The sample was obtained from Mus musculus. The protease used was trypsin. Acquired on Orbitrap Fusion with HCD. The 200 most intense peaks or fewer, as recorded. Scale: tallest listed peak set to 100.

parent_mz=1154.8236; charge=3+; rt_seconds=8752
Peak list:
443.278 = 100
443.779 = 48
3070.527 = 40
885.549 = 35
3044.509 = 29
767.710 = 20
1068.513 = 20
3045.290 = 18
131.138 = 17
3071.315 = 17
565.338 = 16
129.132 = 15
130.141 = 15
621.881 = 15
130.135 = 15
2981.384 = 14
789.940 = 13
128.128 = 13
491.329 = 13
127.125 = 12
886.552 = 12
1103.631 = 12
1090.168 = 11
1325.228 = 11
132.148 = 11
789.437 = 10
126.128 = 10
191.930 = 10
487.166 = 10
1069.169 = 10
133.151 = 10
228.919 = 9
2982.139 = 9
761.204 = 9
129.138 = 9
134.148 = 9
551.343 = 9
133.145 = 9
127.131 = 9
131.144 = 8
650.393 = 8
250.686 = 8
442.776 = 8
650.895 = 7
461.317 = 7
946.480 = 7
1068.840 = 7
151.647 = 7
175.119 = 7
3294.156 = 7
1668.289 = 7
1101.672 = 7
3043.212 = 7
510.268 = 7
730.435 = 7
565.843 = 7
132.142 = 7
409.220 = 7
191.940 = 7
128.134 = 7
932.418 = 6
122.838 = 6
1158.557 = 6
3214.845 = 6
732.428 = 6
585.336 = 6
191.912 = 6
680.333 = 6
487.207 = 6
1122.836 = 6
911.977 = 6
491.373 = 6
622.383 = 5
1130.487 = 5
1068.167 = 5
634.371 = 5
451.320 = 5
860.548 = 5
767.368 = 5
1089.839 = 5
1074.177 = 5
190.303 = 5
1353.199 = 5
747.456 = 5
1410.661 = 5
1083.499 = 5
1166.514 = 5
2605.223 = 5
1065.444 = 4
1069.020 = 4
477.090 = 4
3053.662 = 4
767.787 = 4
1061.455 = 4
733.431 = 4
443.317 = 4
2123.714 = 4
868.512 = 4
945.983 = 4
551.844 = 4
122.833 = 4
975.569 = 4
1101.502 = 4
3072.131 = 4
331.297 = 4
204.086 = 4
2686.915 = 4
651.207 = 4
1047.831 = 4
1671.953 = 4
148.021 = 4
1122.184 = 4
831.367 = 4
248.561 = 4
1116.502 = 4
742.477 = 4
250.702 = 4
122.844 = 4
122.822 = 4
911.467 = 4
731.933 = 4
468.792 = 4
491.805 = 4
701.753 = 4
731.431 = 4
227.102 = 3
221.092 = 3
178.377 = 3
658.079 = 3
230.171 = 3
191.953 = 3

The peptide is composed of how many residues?
It has 26 residues.

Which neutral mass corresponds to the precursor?
Neutral mass = 3 × (m/z − 1.00728) = 3461.449 Da.

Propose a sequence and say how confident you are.
(tmtpro)-RPVLDPFIGYDEDS(ph)MDS(ph)ETSSM(ox)TSFR (confidence 99%)

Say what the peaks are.
126.13 reporter ion; 127.13 reporter ion; 127.13 reporter ion; 128.13 reporter ion; 128.13 reporter ion; 129.13 reporter ion; 129.14 reporter ion; 130.14 reporter ion; 130.14 reporter ion; 131.14 reporter ion; 131.14 reporter ion; 132.14 reporter ion; 132.15 reporter ion; 133.15 reporter ion; 133.15 reporter ion; 134.15 reporter ion; 175.12 y1; 409.22 y3; 443.28 b5 2+; 443.78 b5 2+ 13C; 461.32 b1; 491.81 b6 2+; 510.27 y4; 565.34 b7 2+; 565.84 b7 2+ 13C; 621.88 b8 2+; 622.38 b8 2+ 13C; 650.39 b9 2+; 650.90 b9 2+ 13C; 680.33 y6-CH4SO; 767.37 y7-CH4SO; 789.44 b11 2+; 789.94 b11 2+ 13C; 831.37 y7; 885.55 b5; 886.55 b5 13C; 911.47 b13 2+; 911.98 b13 2+ 13C; 932.42 y8; 945.98 b14-H3PO4 2+; 946.48 b14-H3PO4 2+ 13C; 1061.46 y9; 1130.49 y10-H3PO4

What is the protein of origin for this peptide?
Janus kinase and microtubule interacting protein 2 (Jakmip2, D3YXK0), residues 428 to 453.

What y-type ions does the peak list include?
y1, y3, y4, y7, y8 and y9.

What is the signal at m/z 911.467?
m/z 911.467, ion b13 2+, the first 13 residues (RPVLDPFIGYDED), charge 2+.

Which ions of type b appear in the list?
b1, b5, b6, b7, b8, b9, b11 and b13.